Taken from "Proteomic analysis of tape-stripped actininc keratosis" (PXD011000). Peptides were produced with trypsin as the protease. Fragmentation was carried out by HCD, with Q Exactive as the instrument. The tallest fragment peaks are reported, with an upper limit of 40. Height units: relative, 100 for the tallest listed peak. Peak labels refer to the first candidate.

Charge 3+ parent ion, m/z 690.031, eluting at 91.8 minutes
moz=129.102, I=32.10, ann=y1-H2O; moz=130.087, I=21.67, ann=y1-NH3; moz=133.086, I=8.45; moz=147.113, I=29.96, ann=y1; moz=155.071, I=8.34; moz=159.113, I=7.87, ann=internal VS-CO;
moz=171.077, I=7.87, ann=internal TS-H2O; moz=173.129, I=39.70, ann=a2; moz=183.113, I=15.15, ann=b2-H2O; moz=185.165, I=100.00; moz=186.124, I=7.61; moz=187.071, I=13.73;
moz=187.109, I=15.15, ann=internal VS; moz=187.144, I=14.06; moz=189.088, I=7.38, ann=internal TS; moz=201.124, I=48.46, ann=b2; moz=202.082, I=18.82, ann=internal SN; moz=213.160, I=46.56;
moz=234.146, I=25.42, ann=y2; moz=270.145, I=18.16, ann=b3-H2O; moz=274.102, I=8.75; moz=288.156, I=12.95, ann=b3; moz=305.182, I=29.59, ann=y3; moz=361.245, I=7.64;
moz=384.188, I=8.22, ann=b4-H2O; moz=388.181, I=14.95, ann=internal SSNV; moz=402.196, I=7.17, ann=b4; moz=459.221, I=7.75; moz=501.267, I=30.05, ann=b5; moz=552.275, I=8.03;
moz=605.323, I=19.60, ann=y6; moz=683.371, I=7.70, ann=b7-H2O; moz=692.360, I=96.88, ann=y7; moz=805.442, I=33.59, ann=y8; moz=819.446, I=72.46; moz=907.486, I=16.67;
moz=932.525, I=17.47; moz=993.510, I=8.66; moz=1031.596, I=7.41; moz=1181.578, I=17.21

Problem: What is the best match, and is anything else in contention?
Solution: LSSNVTVSVTSSTISSNVASK - high, 99%